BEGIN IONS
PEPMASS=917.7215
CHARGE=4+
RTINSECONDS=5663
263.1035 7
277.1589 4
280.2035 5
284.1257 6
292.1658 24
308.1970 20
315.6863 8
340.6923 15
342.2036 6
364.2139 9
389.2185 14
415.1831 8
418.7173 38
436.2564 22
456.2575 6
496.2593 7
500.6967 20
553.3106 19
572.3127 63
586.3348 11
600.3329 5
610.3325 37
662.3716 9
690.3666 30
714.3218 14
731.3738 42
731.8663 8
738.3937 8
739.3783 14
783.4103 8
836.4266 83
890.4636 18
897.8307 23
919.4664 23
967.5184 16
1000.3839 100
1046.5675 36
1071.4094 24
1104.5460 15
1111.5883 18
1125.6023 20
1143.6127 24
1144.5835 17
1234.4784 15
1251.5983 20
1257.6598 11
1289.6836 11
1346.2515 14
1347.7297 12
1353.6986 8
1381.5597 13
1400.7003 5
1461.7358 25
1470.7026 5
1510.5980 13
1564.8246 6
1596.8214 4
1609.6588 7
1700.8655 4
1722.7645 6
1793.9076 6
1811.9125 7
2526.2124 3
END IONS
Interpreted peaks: 456.2575 = y4, 553.3106 = y5 +P, 277.1589 = y5++, 610.3325 = y6 +G, 739.3783 = y7 +E, 836.4266 = y8 +P, 418.7173 = y8++, 1046.5675 = y10 +PL, 1143.6127 = y11 +P, 572.3127 = y11++, 1125.6023 = y11-H2O, 284.1257 = internal PEG, 292.1658 = internal PPP, 308.1970 = internal PPL, 389.2185 = internal IFQ, 415.1831 = internal PSTE
Ranking:
- ALDPSTEPLIFQQLEIDHYVGSAPPLPEGPPPSR (60%)

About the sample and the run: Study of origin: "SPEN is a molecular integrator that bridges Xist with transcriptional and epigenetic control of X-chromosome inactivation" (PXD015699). The sample was obtained from Mus musculus. Recorded for this sample: material: nuclear extract; extract: GFP-trap immunoprecipitate. The proteins were cleaved with trypsin. Spectra were recorded on Q Exactive HF-X using HCD fragmentation.